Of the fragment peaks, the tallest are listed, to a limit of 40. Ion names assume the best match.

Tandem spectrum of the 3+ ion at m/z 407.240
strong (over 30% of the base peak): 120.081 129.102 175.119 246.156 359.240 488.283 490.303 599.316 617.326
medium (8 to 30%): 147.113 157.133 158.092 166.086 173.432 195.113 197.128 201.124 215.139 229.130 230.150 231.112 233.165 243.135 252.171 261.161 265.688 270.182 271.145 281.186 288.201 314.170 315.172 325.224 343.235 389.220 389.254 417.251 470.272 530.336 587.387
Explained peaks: 175.119 y1 +R, 246.156 y2 +A, 359.240 y3 +I, 488.283 y4 +E, 617.326 y5 +E, 230.150 b2 +TK, 343.235 b3 +L, 490.303 b4 +F, 158.092 y1-17, 229.130 y2-17, 470.272 y4-18, 599.316 y5-18, 325.224 b3-18, 215.139 internal LE-28, 233.165 internal LF-28, 243.135 internal LE, 261.161 internal LF, 314.170 internal EIA, 389.254 internal KLF, 120.081 imm(F)
Best match: TKLFLEEIAR
P(correct): 99%
Could also be: n/a
Chemical formula: C56H94N14O16
Share of listed intensity explained: 70%
Cleavages seen: 8 of 9
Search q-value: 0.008

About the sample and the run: Proteolytic enzyme: trypsin. Note that the data were acquired on Orbitrap Fusion with HCD fragmentation.